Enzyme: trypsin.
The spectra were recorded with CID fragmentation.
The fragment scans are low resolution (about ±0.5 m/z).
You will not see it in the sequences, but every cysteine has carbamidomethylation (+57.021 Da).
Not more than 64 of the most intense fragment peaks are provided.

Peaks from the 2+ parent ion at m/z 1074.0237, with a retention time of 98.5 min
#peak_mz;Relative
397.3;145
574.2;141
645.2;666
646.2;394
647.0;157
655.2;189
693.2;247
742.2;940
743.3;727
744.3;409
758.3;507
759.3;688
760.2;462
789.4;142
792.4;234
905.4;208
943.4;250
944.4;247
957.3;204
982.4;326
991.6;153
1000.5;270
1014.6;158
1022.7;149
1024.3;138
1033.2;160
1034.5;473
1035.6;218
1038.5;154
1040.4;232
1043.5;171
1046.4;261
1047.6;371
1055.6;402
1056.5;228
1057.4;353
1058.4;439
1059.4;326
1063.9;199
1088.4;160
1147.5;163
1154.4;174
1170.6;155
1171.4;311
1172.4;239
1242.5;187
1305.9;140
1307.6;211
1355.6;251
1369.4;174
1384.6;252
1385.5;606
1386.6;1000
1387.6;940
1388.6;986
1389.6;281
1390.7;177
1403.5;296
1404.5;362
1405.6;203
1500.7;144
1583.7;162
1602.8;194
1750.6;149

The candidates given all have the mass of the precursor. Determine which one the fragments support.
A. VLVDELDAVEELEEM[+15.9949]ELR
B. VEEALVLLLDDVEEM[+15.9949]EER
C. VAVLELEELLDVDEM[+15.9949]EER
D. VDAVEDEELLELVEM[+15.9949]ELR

Candidate D. Series b and y, matched ions: 4 for A, 1 for B, 2 for C and 14 for D.

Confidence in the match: almost certain
Fragment matches:
693.2 → y5
792.4 → y6
905.4 → y7
1034.5 → y8
1147.5 → y9
758.3 → b7
1000.5 → b9
1242.5 → b11
1355.6 → b12
1583.7 → b14
1500.7 → y12-H2O
982.4 → b9-H2O
1035.6 → y8 13C